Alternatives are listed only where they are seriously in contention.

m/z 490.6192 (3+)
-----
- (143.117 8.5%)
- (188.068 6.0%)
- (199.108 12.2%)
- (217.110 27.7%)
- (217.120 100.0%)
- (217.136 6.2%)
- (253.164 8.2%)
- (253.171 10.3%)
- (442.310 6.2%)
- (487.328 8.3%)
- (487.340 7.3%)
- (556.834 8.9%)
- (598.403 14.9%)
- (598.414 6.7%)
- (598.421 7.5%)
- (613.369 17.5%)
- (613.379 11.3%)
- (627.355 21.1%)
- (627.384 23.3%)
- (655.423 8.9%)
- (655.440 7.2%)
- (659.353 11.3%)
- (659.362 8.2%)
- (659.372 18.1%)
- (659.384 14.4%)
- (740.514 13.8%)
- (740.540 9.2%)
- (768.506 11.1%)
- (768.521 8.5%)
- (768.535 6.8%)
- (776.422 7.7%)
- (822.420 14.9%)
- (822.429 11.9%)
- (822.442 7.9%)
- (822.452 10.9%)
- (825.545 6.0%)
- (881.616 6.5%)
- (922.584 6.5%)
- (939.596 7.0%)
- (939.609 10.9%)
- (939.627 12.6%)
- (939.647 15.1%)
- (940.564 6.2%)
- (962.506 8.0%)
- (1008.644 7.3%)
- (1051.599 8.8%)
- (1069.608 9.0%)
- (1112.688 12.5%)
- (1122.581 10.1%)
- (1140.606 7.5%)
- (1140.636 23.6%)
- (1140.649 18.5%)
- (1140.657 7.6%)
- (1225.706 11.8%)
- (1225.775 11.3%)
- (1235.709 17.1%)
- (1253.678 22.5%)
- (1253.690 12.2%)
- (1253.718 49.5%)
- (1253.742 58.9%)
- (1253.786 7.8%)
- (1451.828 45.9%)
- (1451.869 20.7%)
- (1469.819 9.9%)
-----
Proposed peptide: LRSLKGIGDEALPT
Estimated probability: 99%
Chemical formula: C64H112N18O21; Monoisotopic mass: 1468.8249 Da; Error: +7.4 ppm; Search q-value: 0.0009; From protein: Procollagen-lysine,2-oxoglutarate 5-dioxygenase 1 (PLOD1, Q02809); Residues: 274-287; Species: Homo sapiens; Precursor neutral mass: 1468.836 Da
Fragment matches:
  217.120 y2
  598.403 b5
  655.423 b6
  768.506 b7
  825.545 b8
  940.564 b9
  1069.608 b10
  1140.636 b11
  1253.718 b12
  627.355 b12^2
  199.108 y2-18
  253.164 b2-17
  1051.599 b10-18
  1235.709 b12-18
  740.514 a7
  1469.819 parent

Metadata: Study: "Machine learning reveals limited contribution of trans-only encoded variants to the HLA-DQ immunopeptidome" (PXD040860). Taxonomy: Homo sapiens. Conditions of this sample: run type: fraction series; strain: IHW09063; material: HLA-homozygous B lymphoblastoid cells; medium: RPMI with 15% fetal bovine serum and sodium pyruvate; extract: HLA-DQ-bound peptides (SPVL3 antibody affinity eluate); fraction: RP-HPLC fraction 20. Prep note: protease digestion skipped. Instrument used: TripleTOF 5600.